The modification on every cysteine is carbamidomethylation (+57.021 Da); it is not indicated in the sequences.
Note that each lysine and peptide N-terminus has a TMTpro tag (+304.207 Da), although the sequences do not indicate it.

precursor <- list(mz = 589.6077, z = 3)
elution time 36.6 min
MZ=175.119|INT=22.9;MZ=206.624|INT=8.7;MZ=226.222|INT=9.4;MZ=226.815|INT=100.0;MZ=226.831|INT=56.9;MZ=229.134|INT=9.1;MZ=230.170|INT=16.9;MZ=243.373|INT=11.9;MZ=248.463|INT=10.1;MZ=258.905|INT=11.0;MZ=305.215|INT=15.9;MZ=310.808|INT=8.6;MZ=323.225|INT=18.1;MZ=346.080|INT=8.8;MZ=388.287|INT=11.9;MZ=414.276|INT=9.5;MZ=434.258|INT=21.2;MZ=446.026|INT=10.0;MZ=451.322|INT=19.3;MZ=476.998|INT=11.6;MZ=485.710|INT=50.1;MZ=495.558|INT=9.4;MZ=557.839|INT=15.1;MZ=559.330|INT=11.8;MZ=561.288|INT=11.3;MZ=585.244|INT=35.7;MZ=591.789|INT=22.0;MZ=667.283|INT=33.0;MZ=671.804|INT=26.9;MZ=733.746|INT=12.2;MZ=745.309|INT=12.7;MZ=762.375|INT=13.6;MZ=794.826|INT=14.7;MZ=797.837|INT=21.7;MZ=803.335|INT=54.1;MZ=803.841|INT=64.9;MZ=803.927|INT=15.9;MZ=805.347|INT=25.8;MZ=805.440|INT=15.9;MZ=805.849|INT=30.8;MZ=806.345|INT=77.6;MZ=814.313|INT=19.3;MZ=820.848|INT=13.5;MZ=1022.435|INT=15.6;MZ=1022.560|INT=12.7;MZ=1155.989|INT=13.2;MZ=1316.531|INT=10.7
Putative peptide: ETFDRNDCYSR
Est. probability: 0.99
Mods: only the fixed ones; Chemical formula: C67[13C]7H112N20[15N]2O26S; Matched intensity: 25%; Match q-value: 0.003; Residues the ladder does not order: T2-D4, N6-D7, Y9-S10
Peaks accounted for:
175.119 → y1
305.215 → cleaved tag
434.258 → b1
485.710 → y7++
585.244 → y4
591.789 → b7++
667.283 → y10++
671.804 → b8++
814.313 → y6
1316.531 → y10-NH3

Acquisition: The proteins underwent trypsin digestion. What were the spectra measured on? Orbitrap Fusion Lumos.